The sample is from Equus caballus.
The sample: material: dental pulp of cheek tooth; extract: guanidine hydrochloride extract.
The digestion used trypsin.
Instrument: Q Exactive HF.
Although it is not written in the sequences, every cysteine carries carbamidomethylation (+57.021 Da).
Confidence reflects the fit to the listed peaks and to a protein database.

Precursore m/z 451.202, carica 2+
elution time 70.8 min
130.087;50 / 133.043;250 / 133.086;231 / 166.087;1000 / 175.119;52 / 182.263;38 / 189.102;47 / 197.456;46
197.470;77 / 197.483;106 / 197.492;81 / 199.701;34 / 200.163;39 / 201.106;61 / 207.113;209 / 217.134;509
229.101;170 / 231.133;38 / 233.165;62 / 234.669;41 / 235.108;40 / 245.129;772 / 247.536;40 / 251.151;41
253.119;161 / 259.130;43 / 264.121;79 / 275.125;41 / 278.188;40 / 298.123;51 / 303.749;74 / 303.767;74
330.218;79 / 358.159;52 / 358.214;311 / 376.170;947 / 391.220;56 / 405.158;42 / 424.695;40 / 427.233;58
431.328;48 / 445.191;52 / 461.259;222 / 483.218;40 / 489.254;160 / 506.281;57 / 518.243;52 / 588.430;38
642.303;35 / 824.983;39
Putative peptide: MPFICSF, probability 98%
Modifications: only the fixed ones; Calculated monoisotopic mass: 900.3874 Da; Protein match: C-type lectin domain-containing protein (LOC100147109, A0A3Q2I1Y5); Residues: 219-225; Precursor neutral mass: 900.389 Da; Stretches of unproven order: M1-P2
Explained peaks: C(cam) immonium = 133.043; y1+ = 166.087; a2+ = 201.106; b2+ = 229.101; y2-H2O+ = 235.108; y2+ = 253.119; b3-H2O+ = 358.159; internal PFI = 358.214; b3+ = 376.170; a4+ = 461.259; b4+ = 489.254; internal PFIC = 518.243